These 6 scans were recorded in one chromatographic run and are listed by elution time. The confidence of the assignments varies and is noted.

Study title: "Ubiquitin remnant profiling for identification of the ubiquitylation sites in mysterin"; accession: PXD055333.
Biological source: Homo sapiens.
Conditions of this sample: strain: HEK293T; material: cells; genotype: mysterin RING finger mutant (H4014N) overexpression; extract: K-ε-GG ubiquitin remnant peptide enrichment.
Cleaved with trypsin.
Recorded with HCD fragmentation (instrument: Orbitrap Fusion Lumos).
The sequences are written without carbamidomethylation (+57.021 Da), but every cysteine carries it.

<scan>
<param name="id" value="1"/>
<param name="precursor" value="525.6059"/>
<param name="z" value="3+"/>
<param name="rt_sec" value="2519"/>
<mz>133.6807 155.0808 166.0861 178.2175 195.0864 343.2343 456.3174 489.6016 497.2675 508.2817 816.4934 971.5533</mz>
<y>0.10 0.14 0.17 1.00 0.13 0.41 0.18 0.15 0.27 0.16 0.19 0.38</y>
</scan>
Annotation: 343.2343 is y3 | 456.3174 is y4 | 971.5533 is y8
Best hit: EASSTQDTGK[+114.0429]LPVK 60%

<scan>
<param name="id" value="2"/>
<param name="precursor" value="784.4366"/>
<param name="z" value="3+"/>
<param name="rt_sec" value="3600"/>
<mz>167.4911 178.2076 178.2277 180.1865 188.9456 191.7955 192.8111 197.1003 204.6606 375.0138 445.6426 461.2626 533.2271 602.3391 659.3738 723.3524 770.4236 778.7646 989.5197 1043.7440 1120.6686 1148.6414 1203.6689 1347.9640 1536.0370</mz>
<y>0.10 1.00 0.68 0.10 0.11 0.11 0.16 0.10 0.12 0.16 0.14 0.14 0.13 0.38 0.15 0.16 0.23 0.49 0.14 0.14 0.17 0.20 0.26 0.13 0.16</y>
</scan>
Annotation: 461.2626 is y8++ | 602.3391 is y11++ | 778.7646 is parent-NH3+++ | 1148.6414 is b9 | 1203.6689 is y11
Best hit: [-17.0265]-QVRPVTEK[+114.0429]LPANHPLLTGQR 60%

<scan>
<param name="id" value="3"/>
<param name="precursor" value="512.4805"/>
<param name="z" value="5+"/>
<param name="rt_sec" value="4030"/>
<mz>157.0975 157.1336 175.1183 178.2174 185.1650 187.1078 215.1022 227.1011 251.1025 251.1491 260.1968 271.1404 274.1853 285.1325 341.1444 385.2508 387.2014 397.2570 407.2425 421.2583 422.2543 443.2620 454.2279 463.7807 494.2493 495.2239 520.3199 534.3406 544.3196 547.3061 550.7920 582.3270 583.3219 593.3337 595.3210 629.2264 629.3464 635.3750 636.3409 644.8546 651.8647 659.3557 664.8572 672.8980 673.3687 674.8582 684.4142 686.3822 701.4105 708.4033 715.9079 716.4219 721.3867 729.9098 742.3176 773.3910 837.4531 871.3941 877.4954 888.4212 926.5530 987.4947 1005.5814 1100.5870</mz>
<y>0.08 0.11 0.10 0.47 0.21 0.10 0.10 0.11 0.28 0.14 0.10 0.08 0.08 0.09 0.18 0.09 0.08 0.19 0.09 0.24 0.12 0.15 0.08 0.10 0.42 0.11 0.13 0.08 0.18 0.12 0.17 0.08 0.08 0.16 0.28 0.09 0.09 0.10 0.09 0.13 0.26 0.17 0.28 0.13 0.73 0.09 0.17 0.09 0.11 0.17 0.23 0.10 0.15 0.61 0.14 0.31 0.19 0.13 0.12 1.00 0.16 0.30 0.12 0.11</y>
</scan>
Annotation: 157.0975 is b2 | 187.1078 is internal VD-CO | 215.1022 is internal VD | 227.1011 is internal PE | 251.1491 is internal IH | 260.1968 is y2 | 341.1444 is internal PEN | 387.2014 is y6++ | 397.2570 is y3 | 407.2425 is b4 | 454.2279 is internal PENI | 494.2493 is y8++ | 544.3196 is y4 | 550.7920 is y9++ | 659.3557 is y5 | 664.8572 is b11-NH3++ | 673.3687 is b11++ | 721.3867 is b18+++ | 729.9098 is b12++ | 773.3910 is y6 | 871.3941 is y7-NH3 | 877.4954 is b7 | 888.4212 is y7 | 987.4947 is y8 | 1005.5814 is b8 | 1100.5870 is y9
Best hit: GVIHK[+114.0429]DLKPENILVDNDFHIK 90%; alternatively GVIHKDLK[+114.0429]PENILVDNDFHIK 10%
These differ only in where the modification sits.
Error: +0.3 ppm
Residues whose order the peaks leave open: G1-V2, I3-H4, K5-L7, P9-N11, I20-K21

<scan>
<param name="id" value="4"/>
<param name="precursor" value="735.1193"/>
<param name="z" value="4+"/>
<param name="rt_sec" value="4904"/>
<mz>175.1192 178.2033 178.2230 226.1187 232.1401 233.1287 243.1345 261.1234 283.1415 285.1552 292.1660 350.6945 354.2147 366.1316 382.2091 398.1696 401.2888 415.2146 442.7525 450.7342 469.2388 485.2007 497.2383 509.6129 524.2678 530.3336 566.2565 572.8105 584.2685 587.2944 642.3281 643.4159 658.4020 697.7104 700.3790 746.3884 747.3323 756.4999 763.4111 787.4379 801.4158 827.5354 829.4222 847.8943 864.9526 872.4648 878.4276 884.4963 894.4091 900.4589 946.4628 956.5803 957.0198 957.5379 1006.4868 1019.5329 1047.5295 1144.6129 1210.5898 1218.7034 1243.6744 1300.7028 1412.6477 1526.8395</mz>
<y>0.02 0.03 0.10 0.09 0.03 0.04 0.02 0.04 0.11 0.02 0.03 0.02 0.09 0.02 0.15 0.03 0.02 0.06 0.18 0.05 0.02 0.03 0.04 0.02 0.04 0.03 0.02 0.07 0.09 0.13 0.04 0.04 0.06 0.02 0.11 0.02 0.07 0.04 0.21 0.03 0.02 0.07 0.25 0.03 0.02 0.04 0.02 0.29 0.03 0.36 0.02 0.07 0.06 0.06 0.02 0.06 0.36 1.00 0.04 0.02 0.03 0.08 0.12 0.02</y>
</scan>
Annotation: 175.1192 is y1 | 226.1187 is internal PQ | 232.1401 is y2 | 233.1287 is internal PY-CO | 243.1345 is internal EL | 261.1234 is internal PY | 283.1415 is internal PQG | 285.1552 is internal QGV | 350.6945 is b6++ | 366.1316 is internal YSD | 382.2091 is y9+++ | 398.1696 is internal FYS | 415.2146 is b7++ | 442.7525 is y7++ | 450.7342 is b8++ | 524.2678 is b9++ | 572.8105 is y9++ | 587.2944 is b5 | 642.3281 is internal PQGVPY | 658.4020 is y5 | 700.3790 is b6 | 763.4111 is y13++ | 787.4379 is y6 | 829.4222 is b7 | 847.8943 is b15++ | 872.4648 is a8 | 884.4963 is y7 | 900.4589 is b8 | 1019.5329 is a9 | 1047.5295 is b9 | 1144.6129 is y9 | 1210.5898 is b10 | 1243.6744 is y10 | 1300.7028 is y11 | 1412.6477 is b12
Best hit: RGPFELEAFYSDPQGVPYPEAK[+114.0429]IGR 99%
Error: +0.8 ppm
Residues whose order the peaks leave open: R1-E5, S11-D12, P13-Q14, P17-Y18, A21-I23

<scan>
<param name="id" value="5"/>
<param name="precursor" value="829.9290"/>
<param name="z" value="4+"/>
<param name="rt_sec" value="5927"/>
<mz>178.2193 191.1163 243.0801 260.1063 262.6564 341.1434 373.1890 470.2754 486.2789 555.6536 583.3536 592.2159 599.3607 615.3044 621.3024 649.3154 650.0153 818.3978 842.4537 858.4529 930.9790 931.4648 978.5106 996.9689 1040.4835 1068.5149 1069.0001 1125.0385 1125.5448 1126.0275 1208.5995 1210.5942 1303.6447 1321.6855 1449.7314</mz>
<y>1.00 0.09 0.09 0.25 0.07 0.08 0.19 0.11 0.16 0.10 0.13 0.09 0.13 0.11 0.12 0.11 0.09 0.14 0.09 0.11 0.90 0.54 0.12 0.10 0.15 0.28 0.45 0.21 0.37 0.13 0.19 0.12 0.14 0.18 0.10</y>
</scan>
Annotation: 260.1063 is b2 | 373.1890 is b3 | 470.2754 is internal INK[+114.0429] | 486.2789 is b4 | 599.3607 is b5 | 978.5106 is y8 | 1068.5149 is y19++ | 1125.0385 is y20++ | 1125.5448 is y20++ 13C | 1208.5995 is y10 | 1303.6447 is y11-H2O | 1321.6855 is y11 | 1449.7314 is y12
Best hit: VCLLINK[+114.0429]LLGSMPENAQIDDDVFDKINK 90%
Error: +0.8 ppm
Residues whose order the peaks leave open: V1-C2, N6-L8, G10-A16, D21-K28

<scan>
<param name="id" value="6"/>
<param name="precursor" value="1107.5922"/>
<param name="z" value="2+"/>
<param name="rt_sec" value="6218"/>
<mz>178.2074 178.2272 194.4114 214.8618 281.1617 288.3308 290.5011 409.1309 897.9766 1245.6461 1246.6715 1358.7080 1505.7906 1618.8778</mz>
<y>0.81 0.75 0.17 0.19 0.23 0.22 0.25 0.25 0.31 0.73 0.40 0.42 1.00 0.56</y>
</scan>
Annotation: 1245.6461 is y10 | 1358.7080 is y11 | 1505.7906 is y12 | 1618.8778 is y13
Best hit: ENAPAIIFIDEIDAIATK[+114.0429]R 60%